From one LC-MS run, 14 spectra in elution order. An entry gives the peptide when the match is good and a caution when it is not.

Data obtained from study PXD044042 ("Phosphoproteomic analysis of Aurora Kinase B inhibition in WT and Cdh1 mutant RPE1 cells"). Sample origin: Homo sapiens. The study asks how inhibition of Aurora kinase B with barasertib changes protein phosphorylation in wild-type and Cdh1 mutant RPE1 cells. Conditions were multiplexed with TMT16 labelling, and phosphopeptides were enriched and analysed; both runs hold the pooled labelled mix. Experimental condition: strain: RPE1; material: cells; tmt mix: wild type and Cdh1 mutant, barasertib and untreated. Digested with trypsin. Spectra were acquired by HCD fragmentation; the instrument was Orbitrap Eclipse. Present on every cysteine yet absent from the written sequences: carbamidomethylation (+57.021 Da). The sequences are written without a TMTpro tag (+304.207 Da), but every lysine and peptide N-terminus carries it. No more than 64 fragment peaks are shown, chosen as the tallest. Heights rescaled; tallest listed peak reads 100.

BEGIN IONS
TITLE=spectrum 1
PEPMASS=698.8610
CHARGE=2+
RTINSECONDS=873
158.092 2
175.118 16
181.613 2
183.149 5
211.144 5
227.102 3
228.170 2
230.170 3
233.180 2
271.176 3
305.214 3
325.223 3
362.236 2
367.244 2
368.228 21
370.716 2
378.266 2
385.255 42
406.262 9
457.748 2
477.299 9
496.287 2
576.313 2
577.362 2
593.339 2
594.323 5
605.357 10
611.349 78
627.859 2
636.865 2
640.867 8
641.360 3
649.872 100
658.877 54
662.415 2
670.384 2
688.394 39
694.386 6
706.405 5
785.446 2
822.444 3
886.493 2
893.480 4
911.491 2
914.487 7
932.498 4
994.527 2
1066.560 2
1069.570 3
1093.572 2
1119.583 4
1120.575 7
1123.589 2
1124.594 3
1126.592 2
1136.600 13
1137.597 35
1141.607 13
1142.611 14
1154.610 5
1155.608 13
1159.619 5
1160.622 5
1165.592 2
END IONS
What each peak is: y1 +R 175.12, y3 +PL 385.26, y5 +PE 611.35, b1 +T 406.26, b2 +A 477.30, b3 +Q 605.36, y1-NH3 158.09, y2-NH3 271.18, y3-H2O 367.24, y3-NH3 368.23, y4-H2O 496.29, y5-H2O 593.34, y5-NH3 594.32, y6-H3PO4 694.39, y7-H3PO4 822.44, y8-H3PO4 893.48, b4-H3PO4 688.39, b5-H3PO4 785.45, b6-H3PO4 914.49, a1 378.27, a3 577.36, precursor-H3PO4²⁺ 649.87, PL-CO internal 183.15, PL internal 211.14, PE internal 227.10, cleaved tag 305.21
Proposed peptide: TAQT[+79.9663]PEPLR, 99%
Intensity explained: 61%
Cleavages seen: 6 of 8
Neutral mass: 1395.707 Da
Residues whose order the peaks leave open: P5-E6, P7-L8

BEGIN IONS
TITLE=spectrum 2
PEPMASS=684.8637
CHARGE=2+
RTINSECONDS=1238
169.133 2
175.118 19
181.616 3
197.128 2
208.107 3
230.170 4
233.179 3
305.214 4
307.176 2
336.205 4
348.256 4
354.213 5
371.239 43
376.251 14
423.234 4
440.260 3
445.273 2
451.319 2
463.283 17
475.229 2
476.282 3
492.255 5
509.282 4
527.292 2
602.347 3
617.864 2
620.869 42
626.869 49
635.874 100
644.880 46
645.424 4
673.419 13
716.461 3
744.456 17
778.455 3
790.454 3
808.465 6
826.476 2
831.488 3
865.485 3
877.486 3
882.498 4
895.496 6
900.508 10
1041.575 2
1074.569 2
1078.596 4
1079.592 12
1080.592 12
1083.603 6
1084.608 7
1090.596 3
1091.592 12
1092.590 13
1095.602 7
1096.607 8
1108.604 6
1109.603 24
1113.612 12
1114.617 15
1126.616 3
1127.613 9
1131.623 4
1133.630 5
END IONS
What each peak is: y1 +R 175.12, y3 +PV 371.24, b1 +A 376.25, b2 +S 463.28, b4 +PL 673.42, b5 +A 744.46, b6 +S 831.49, y3-NH3 354.21, y4-H3PO4 440.26, y5-H3PO4 527.29, y8-H3PO4 808.47, y9-H3PO4 895.50, b2-H2O 445.27, b7-H3PO4 900.51, a1 348.26, a4 645.42, a5 716.46, precursor-H3PO4²⁺ 635.87, PV-CO internal 169.13, PV internal 197.13, cleaved tag 305.21
Proposed peptide: ASPLASS[+79.9663]PVR, 99%
Intensity explained: 43%
Cleavages seen: 7 of 9
Neutral mass: 1367.713 Da
Residues whose order the peaks leave open: P3-L4, P8-V9

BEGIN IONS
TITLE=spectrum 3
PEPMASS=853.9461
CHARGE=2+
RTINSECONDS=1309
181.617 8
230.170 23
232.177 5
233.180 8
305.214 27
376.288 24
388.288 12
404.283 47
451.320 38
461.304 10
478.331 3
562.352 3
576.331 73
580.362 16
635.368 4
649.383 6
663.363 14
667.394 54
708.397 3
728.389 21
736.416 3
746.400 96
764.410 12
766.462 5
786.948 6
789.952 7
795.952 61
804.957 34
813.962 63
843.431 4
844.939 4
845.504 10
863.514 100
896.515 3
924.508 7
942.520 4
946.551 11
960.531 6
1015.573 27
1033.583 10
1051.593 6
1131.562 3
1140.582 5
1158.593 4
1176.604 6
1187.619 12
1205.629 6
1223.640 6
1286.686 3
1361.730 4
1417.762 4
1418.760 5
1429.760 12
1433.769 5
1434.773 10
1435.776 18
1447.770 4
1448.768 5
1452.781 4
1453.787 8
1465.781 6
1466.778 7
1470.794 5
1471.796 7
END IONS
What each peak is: y1 +K 451.32, y2 +E 580.36, y3 +S 667.39, y4 +V 766.46, y5 +P 863.51, y7 +ST[+79.9663] 1131.56, b1 +V 404.28, b2 +G 461.30, b3 +D 576.33, b4 +S 663.36, y2-H2O 562.35, y3-H2O 649.38, y5-H2O 845.50, y6-H3PO4 946.55, y7-H3PO4 1033.58, y9-H3PO4 1205.63, b5-H3PO4 746.40, b7-H3PO4 942.52, b9-H3PO4 1158.59, a1 376.29, a4 635.37, precursor-H3PO4²⁺ 804.96, precursor-H2O²⁺ 844.94, cleaved tag 305.21
Proposed peptide: VGDST[+79.9663]PVSEK, 99%
Intensity explained: 59%
Cleavages seen: 9 of 9
Neutral mass: 1705.878 Da
Residues whose order the peaks leave open: none

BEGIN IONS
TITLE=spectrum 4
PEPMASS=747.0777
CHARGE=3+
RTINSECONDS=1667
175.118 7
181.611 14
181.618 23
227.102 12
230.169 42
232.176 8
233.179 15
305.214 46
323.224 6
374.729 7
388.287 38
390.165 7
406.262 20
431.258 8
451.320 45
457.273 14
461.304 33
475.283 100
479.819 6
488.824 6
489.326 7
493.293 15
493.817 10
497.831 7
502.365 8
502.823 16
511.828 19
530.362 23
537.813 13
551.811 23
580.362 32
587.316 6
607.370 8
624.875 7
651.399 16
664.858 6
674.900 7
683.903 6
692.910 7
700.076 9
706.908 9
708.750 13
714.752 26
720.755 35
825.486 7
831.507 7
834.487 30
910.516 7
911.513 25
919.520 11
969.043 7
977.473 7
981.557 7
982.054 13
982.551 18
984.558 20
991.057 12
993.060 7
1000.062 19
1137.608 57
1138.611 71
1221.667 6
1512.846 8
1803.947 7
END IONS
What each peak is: y1 +K 451.32, y2 +E 580.36, y3 +A 651.40, y4²⁺ +P 374.73, y5 +Y 911.51, y7 +PE 1137.61, b1 +T 406.26, b4²⁺ +S[+79.9663]PK 551.81, b6²⁺ +PE 664.86, b2-H3PO4 475.28, b4-H3PO4²⁺ 502.82, PEY internal 390.17, PKPEY internal 919.52, cleaved tag 305.21, y7 M+1 1138.61
Proposed peptide: TS[+79.9663]PKPEYPAEK, 99%
Intensity explained: 43%
Cleavages seen: 7 of 10
Neutral mass: 2238.211 Da
Residues whose order the peaks leave open: S2-K4, P5-E6

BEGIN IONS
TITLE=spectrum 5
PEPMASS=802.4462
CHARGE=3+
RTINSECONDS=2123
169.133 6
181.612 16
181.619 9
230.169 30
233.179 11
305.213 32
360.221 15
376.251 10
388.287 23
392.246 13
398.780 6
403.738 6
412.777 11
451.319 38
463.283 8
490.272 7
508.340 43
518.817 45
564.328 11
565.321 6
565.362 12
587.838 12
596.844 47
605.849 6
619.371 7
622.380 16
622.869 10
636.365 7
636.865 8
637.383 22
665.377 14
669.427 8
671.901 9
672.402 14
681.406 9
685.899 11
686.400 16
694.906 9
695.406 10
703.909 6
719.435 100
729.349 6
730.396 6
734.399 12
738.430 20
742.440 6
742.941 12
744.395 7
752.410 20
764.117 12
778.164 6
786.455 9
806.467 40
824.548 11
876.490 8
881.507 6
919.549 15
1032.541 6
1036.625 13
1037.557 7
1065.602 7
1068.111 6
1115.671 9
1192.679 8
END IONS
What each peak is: y1 +K 451.32, y2 +N 565.36, y3 +G 622.38, y4 +P 719.44, y4²⁺ 360.22, y5 +S 806.47, y5²⁺ 403.74, y6 +L 919.55, y8 +PV 1115.67, b1 +S 392.25, b2 +K 824.55, b2²⁺ 412.78, b4 +PD 1036.63, b4²⁺ 518.82, y10-H3PO4²⁺ 636.37, b6-H3PO4 1192.68, b6-H3PO4²⁺ 596.84, b8-H3PO4²⁺ 694.91, cleaved tag 305.21, y10-H3PO4²⁺ M+1 636.87, b8-H3PO4²⁺ M+1 695.41
Proposed peptide: SKPDSS[+79.9663]PVLSPGNK, 90% or SKPDS[+79.9663]SPVLSPGNK, 10%
Too few site-determining ions to place the modification firmly.
Intensity explained: 49%
Cleavages seen: 10 of 13
Neutral mass: 2404.317 Da
Residues whose order the peaks leave open: P3-D4, S5-S6, P7-V8

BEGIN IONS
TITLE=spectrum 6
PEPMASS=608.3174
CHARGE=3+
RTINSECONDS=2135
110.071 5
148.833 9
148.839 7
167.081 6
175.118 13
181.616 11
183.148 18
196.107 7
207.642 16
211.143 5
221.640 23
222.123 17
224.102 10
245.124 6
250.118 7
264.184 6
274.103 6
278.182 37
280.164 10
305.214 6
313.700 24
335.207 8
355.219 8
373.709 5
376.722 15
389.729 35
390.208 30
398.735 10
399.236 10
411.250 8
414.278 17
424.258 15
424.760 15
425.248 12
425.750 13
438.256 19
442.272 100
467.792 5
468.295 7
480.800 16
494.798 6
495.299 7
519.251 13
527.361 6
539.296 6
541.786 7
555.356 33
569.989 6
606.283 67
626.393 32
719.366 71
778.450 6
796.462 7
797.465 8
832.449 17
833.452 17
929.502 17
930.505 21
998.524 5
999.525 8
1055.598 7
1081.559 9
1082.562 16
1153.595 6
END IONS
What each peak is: y1 +R 175.12, y4 +GAS 390.21, y5 +E 519.25, y6 +S 606.28, y7 +L 719.37, y8 +I 832.45, y9 +P 929.50, b1 +H 442.27, b1²⁺ 221.64, b2 +L 555.36, b2²⁺ 278.18, b3 +A 626.39, b3²⁺ 313.70, y2-NH3 245.12, y10-H3PO4 998.52, b4-H2O²⁺ 355.22, b5-H3PO4 796.46, b5-H3PO4²⁺ 398.74, a1 414.28, a2 527.36, PI-CO internal 183.15, PI internal 211.14, SEG internal 274.10, immonium H 110.07, cleaved tag 305.21, b5-H3PO4²⁺ M+1 399.24, y8 M+1 833.45
Proposed peptide: HLATS[+79.9663]PILSEGASR, 60% or HLAT[+79.9663]SPILSEGASR, 40%
Too few site-determining ions to place the modification firmly.
Neutral mass: 1821.930 Da

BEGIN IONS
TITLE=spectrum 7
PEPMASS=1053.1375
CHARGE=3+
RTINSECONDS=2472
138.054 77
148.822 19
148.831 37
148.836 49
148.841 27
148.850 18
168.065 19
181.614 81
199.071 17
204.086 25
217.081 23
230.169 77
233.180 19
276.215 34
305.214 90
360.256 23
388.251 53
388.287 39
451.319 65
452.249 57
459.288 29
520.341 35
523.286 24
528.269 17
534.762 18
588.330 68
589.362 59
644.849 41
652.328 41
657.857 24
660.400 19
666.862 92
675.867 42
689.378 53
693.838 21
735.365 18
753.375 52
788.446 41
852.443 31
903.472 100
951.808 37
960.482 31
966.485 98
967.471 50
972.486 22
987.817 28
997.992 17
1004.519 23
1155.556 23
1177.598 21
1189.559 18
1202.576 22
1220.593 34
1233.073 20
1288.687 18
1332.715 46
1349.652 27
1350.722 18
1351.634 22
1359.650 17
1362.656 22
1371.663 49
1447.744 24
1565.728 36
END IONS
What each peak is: y1 +K 451.32, b1 +M[+15.9949] 452.25, b2 +A 523.29, b3 +E 652.33, b4 +T 753.38, b5 +V 852.44, b6 +D 967.47, y2-H3PO4 520.34, y7-NH3 1202.58, y10-H3PO4 1350.72, y10-H3PO4²⁺ 675.87, b2-CH4SO 459.29, b3-CH4SO 588.33, b4-CH4SO 689.38, b4-H2O 735.37, b5-CH4SO 788.45, b6-CH4SO 903.47, b7-CH4SO 1004.52, cleaved tag 305.21
Proposed peptide: M[+15.9949]AETVDTS[+79.9663]EMVNGATEQRTSS[+79.9663]K via the M+1 peak, 45% or M[+15.9949]AETVDTSEMVNGATEQRTS[+79.9663]S[+79.9663]K via the M+1 peak, 10% or M[+15.9949]AETVDT[+79.9663]SEMVNGATEQRTSS[+79.9663]K via the M+1 peak, 5%
Too few site-determining ions to place the modification firmly.
Neutral mass: 3156.391 Da (M+1 peak)

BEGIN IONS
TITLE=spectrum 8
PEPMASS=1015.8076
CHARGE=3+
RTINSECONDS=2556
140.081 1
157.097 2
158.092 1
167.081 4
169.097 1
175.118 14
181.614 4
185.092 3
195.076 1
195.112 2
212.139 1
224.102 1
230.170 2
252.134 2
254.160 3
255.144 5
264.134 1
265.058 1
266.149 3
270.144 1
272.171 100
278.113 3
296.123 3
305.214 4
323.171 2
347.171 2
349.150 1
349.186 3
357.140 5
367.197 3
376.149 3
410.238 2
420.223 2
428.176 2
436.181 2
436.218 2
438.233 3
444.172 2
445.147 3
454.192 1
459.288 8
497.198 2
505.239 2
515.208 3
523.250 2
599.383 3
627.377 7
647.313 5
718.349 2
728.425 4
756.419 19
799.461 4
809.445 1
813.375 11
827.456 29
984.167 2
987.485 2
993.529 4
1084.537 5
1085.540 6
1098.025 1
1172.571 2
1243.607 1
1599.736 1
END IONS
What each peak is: y1 +R 175.12, y2 +P 272.17, y5 +PYD 647.31, y6 +A 718.35, y9 +PAT 987.49, y10 +P 1084.54, b2 +PG 459.29, b4 +PA 627.38, b5 +E 756.42, b6 +A 827.46, y1-NH3 158.09, y2-H2O 254.16, y2-NH3 255.14, b6-H2O 809.45, b8-H2O 993.53, a4 599.38, a5 728.43, a6 799.46, PS-CO internal 157.10, PS-H2O internal 167.08, PA internal 169.10, PS internal 185.09, PP internal 195.11, PTA-H2O internal 252.13, S[+79.9663]P internal 265.06, PPA internal 266.15, PTA internal 270.14, PSGD internal 357.14, PPAT internal 367.20, PYD internal 376.15, PSGDA internal 428.18, PPATA internal 438.23, cleaved tag 305.21, y10 M+1 1085.54
Proposed peptide: PGPAEAPSPTASPSGDAS[+79.9663]PPATAPYDPR, 35% or PGPAEAPS[+79.9663]PTASPSGDASPPATAPYDPR, 30% or PGPAEAPSPTAS[+79.9663]PSGDASPPATAPYDPR, 15% or PGPAEAPSPTASPS[+79.9663]GDASPPATAPYDPR, 5%
Too few site-determining ions to place the modification firmly.
Neutral mass: 3044.401 Da

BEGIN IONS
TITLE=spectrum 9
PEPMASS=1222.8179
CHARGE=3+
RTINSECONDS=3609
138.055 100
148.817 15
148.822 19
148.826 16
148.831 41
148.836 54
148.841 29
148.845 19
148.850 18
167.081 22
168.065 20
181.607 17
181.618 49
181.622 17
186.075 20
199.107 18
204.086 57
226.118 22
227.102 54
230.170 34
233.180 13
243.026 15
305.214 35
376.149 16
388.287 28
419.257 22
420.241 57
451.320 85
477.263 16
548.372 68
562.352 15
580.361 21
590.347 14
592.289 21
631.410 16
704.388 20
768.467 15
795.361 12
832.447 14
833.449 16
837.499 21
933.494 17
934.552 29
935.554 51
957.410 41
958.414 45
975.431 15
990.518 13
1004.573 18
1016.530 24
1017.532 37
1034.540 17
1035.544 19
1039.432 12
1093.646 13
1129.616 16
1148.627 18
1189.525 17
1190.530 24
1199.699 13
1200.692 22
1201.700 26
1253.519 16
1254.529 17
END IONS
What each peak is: y1 +K 451.32, y2 +P 548.37, b1 +D 420.24, b2 +G 477.26, b3 +D 592.29, b6 +SYD 957.41, y3-H3PO4 631.41, y4-H3PO4 768.47, cleaved tag 305.21, b6 M+1 958.41
Proposed peptide: DGDSYDPY[+79.9663]DFS[+79.9663]DTEEEM[+15.9949]PQVHT[+79.9663]PK, 30% or DGDSYDPYDFS[+79.9663]DT[+79.9663]EEEM[+15.9949]PQVHT[+79.9663]PK, 30% or DGDSYDPY[+79.9663]DFSDT[+79.9663]EEEM[+15.9949]PQVHT[+79.9663]PK, 20%
Too few site-determining ions to place the modification firmly.
Neutral mass: 3665.432 Da

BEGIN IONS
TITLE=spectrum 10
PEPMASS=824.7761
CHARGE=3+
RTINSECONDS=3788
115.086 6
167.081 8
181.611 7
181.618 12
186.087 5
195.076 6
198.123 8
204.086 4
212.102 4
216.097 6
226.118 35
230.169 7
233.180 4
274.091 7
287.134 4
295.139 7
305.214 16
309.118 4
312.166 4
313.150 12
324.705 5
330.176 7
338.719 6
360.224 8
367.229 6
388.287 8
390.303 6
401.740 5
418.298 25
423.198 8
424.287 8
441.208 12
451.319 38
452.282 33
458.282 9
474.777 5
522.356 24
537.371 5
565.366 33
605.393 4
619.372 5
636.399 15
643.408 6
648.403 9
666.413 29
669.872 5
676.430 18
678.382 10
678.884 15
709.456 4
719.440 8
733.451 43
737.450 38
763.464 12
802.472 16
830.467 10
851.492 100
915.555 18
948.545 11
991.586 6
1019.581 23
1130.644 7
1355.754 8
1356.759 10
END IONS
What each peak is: y1 +K 451.32, y2 +A 522.36, y3 +N 636.40, y4 +P 733.45, y4²⁺ 367.23, b1 +F 452.28, b2 +I 565.37, b3 +T 666.41, b4 +A 737.45, b5 +N 851.49, b6 +P 948.55, b7 +A 1019.58, y3-NH3 619.37, y5-H3PO4 802.47, y5-H3PO4²⁺ 401.74, y6-H3PO4 915.56, y6-H3PO4²⁺ 458.28, y8-H3PO4 1130.64, y10-H3PO4 1355.75, y10-H3PO4²⁺ 678.38, b3-H2O 648.40, b4-H2O 719.44, a1 424.29, a2 537.37, a4 709.46, a7 991.59, AN internal 186.09, PQ-CO internal 198.12, NP internal 212.10, QS internal 216.10, PQ internal 226.12, TAN internal 287.13, PQS-H2O internal 295.14, PQS internal 313.15, PQSQ internal 441.21, cleaved tag 305.21, y10-H3PO4²⁺ M+1 678.88, y10-H3PO4 M+1 1356.76
Proposed peptide: FITANPAPQSQLS[+79.9663]PNAK, 99%
Intensity explained: 76%
Cleavages seen: 11 of 16
Neutral mass: 2471.306 Da
Residues whose order the peaks leave open: P8-S13

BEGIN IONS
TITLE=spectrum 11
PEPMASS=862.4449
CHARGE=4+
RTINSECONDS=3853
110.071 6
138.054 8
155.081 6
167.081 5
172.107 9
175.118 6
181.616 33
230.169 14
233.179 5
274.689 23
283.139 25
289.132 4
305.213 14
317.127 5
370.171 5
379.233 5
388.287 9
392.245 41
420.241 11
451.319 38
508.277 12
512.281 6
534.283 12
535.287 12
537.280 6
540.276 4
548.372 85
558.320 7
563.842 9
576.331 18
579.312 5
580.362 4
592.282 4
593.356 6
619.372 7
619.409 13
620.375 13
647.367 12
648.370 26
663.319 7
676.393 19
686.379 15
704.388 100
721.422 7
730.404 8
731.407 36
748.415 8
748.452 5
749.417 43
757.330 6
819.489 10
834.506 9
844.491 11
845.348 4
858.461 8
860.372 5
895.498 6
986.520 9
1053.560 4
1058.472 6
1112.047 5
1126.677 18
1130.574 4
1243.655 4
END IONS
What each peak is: y1 +K 451.32, y2 +P 548.37, y2²⁺ 274.69, y3 +A 619.41, y4 +E 748.45, y5 +A 819.49, y8 +PPL 1126.68, y8²⁺ 563.84, b1 +S 392.25, b3 +PS 576.33, b4 +Q 704.39, b6 +PG 858.46, b7 +Q 986.52, b9 +SG 1130.57, b10 +L 1243.66, b3-H2O 558.32, b4-H2O 686.38, a4 676.39, PG internal 155.08, QPG internal 283.14, CGV internal 317.13, SQPG internal 370.17, PPLA internal 379.23, PPLAE internal 508.28, PGQSGL internal 540.28, PPLAEA internal 579.31, immonium H 110.07, cleaved tag 305.21
Proposed peptide: SPSQPGQSGLCGVAAAATGHT[+79.9663]PPLAEAPK via the M+1 peak, 60% or SPSQPGQSGLCGVAAAAT[+79.9663]GHTPPLAEAPK via the M+1 peak, 30%
Too few site-determining ions to place the modification firmly.
Neutral mass: 3445.750 Da (M+1 peak)

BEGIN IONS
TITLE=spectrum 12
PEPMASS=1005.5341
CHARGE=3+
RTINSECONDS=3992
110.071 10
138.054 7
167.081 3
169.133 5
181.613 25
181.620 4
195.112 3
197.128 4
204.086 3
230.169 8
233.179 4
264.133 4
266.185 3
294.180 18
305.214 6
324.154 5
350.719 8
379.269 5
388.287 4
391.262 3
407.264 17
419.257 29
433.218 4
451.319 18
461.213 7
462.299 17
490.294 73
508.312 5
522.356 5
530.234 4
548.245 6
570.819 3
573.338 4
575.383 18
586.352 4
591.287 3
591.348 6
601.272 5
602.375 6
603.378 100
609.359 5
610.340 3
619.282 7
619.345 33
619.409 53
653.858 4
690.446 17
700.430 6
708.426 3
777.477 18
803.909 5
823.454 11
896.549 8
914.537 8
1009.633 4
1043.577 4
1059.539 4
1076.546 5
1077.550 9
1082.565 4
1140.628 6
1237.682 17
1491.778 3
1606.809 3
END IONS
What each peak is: y1 +K 451.32, y2 +A 522.36, y3 +P 619.41, y4 +A 690.45, y5 +S 777.48, y6 +H 914.54, y7 +E 1043.58, y8 +P 1140.63, y8²⁺ 570.82, y9 +P 1237.68, y9²⁺ 619.35, y17²⁺ 1059.54, b1 +N 419.26, b2 +A 490.29, b3 +L 603.38, b4 +P 700.43, b6 +PV 896.55, b7 +L 1009.63, y9-H2O²⁺ 610.34, y10-H3PO4²⁺ 653.86, y12-H3PO4 1491.78, b3-NH3 586.35, a1 391.26, a2 462.30, a3 575.38, PV-CO internal 169.13, PP internal 195.11, PV internal 197.13, PPV internal 294.18, PPE internal 324.15, LPPV internal 407.26, PPEH internal 461.21, PPVLT internal 508.31, PPEHS internal 548.25, PPVLTT internal 609.36, PPEHSA internal 619.28, immonium H 110.07, cleaved tag 305.21
Proposed peptide: NALPPVLTTVNGQS[+79.9663]PPEHSAPAK via the M+1 peak, 80% or NALPPVLTT[+79.9663]VN[+0.9840]GQSPPEHSAPAK, 15%
Neutral mass: 3013.580 Da (M+1 peak)

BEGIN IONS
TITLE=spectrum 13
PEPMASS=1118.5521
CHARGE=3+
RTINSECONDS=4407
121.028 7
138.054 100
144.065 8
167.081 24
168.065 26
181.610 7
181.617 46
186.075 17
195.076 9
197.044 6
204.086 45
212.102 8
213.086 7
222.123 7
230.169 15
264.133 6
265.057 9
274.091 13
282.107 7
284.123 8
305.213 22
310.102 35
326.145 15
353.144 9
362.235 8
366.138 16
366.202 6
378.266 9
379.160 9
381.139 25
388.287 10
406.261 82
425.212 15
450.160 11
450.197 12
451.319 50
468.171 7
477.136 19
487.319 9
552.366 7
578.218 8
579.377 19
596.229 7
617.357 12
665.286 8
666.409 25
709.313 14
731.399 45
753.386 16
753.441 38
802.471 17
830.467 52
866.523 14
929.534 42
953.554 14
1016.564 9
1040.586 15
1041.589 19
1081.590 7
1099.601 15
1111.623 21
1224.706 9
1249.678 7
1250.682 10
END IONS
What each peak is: y1 +K 451.32, y2 +Q 579.38, y3 +S 666.41, y4 +S 753.44, y5 +L 866.52, y6 +S 953.55, y7 +S 1040.59, y8 +A 1111.62, y9 +L 1224.71, b1 +T 406.26, b3 +PN 617.36, b4 +N 731.40, b5 +V 830.47, b6 +V 929.53, b7 +S 1016.56, b8-H3PO4 1099.60, a1 378.27, a5 802.47, PDA internal 284.12, PNN internal 326.15, PNNV internal 425.21, PS[+79.9663]PD internal 477.14, cleaved tag 305.21, y7 M+1 1041.59
Proposed peptide: TPNNVVST[+79.9663]PAPS[+79.9663]PDASQLASSLSSQK via the M+2 peak, 80% or TPNNVVST[+79.9663]PAPSPDAS[+79.9663]QLASSLSSQK via the M+2 peak, 15%
Too few site-determining ions to place the modification firmly.
Neutral mass: 3352.634 Da (M+2 peak)

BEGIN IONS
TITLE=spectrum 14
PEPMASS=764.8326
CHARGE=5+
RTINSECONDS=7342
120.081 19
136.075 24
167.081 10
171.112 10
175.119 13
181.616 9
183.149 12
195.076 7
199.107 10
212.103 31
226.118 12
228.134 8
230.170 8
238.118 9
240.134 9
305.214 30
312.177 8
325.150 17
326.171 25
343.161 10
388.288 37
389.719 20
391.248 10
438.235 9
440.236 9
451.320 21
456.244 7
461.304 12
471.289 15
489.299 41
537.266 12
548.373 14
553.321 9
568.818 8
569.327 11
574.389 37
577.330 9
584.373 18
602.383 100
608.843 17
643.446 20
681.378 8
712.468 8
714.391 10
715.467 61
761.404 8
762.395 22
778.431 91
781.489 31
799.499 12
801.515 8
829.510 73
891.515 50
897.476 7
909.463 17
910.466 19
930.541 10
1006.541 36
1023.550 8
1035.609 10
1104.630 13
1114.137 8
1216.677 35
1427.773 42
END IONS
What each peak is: y1 +R 175.12, y2 +H 312.18, y3 +Q 440.24, y4 +L 553.32, y5 +Q 681.38, y6 +P 778.43, y6²⁺ 389.72, y7 +L 891.52, y8 +D 1006.54, y10 +PL 1216.68, y10²⁺ 608.84, y12 +PN 1427.77, y12²⁺ 714.39, y13²⁺ +K 930.54, y15²⁺ +PL 1035.61, b2 +PS 489.30, b3 +L 602.38, b4 +L 715.47, b5 +N 829.51, y6-NH3 761.40, y17-NH3²⁺ 1114.14, b2-H2O 471.29, b3-H2O 584.37, a2 461.30, a3 574.39, a5 801.52, NP internal 212.10, PQ internal 226.12, LN internal 228.13, PLD internal 326.17, PNPLD internal 537.27, PLK internal 643.45, cleaved tag 305.21
Proposed peptide: PSLLNPT[+79.9663]GSILVSSPLKPNPLDLPQLQHR, 55% or PSLLNPTGS[+79.9663]ILVSSPLKPNPLDLPQLQHR, 40%
Too few site-determining ions to place the modification firmly.
Neutral mass: 3819.127 Da